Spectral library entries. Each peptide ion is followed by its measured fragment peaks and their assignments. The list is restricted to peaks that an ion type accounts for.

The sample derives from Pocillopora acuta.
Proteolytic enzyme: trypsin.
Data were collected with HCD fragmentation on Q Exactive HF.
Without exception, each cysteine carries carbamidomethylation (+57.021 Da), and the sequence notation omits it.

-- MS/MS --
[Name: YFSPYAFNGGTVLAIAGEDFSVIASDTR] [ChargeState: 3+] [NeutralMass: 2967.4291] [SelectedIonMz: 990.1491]
#Peak m/z	rel. int.	Ion
1551.7444	0.14	y15
1488.7079	0.14	b14
1480.7158	0.24	y14
1367.6489	0.60	y13
1320.6530	0.17	y26-18^2
1304.5703	0.21	b12
1296.5994	1.00	y12
1287.5869	0.16	b12-18 iso1
1286.5739	0.15	b12-18
1239.5880	0.26	y11
1110.5461	0.37	y10
995.5114	0.37	y9
876.3967	0.17	b7
848.4461	0.46	y8
662.3465	0.54	y6
549.2620	0.38	y5
478.2231	0.23	y4
398.1694	0.15	b3
311.1375	0.18	b2
283.1429	0.18	a2
276.1661	0.62	y2
Match confidence: very strong, 99%

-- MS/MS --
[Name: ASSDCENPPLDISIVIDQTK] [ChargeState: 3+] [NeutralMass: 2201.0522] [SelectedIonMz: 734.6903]
#Peak m/z	rel. int.	Ion
1369.5640	0.07	b13-17
1368.5822	0.11	b13-18
1186.4644	0.18	b11
1131.6273	0.16	y10
1071.4384	0.09	b10
1016.5982	0.12	y9
903.5140	0.66	y8
885.4962	0.05	y8-18
861.3017	0.13	b8
816.4819	0.35	y7
764.2509	0.40	b7
747.2247	0.17	b7-17
746.2381	0.10	b7-18
719.9107	0.32	y13^2
703.3982	1.00	y6
650.2057	0.08	b6
623.3415	0.14	internal PPLDIS
604.3297	0.65	y5
586.3197	0.05	y5-18
536.3082	0.12	internal PPLDI
521.1644	0.05	b5
491.2456	0.46	y4
423.2234	0.96	internal PPLD
404.1229	0.09	internal CEN
376.2202	0.16	y3
361.1327	0.05	b4
359.1915	0.16	y3-17
358.2085	0.09	y3-18
357.1768	0.05	internal IDQ
328.1872	0.05	internal VID
326.1711	0.20	internal PLD
308.1969	0.06	internal PPL
300.1908	0.07	internal SIV
248.1602	0.15	y2
244.0930	0.09	internal EN
229.1182	0.16	internal LD
213.1599	0.11	internal IV
201.1234	0.48	internal IS
185.1648	0.18	internal IV-28
183.1131	0.05	internal IS-18
173.1285	0.18	internal IS-28
159.0762	0.06	b2
Match confidence: very strong, 99%

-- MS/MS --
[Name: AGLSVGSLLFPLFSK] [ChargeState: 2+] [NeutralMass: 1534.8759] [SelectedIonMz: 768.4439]
#Peak m/z	rel. int.	Ion
1294.7460	0.10	y12
1207.7080	0.13	y11
1108.6406	0.68	y10
1051.6229	0.14	y9
964.5850	0.12	y8
851.5041	0.22	y7
738.4194	0.39	y6
720.4103	0.04	y6-18
667.3799	0.05	b8-18
591.3503	1.00	y5
573.3402	0.06	y5-18
554.2938	0.04	b7-18
445.2429	0.04	internal PLFS
410.2402	0.09	b5-18
381.2134	0.19	y3
358.2131	0.11	internal LFP
329.1819	0.15	b4
311.1714	0.30	b4-18
301.1863	0.04	a4
258.1446	0.11	internal GLS
242.1501	0.18	b3
240.1343	0.15	internal GLS-18
234.1452	0.13	y2
227.1751	0.10	internal LL
211.1445	0.11	internal PL
201.1235	0.11	internal LS
199.1804	0.07	internal LL-28
187.1075	0.06	internal SV
183.1491	0.05	internal PL-28
183.1130	0.08	internal LS-18
173.1292	0.04	internal LS-28
171.1127	0.06	internal GL
159.1127	0.12	internal SV-28
147.1127	0.08	y1
143.1180	0.04	internal GL-28
130.0864	0.04	y1-17
129.1024	0.17	y1-18
129.0657	0.04	b2
120.0810	0.21	immonium F
Match confidence: very strong, 99%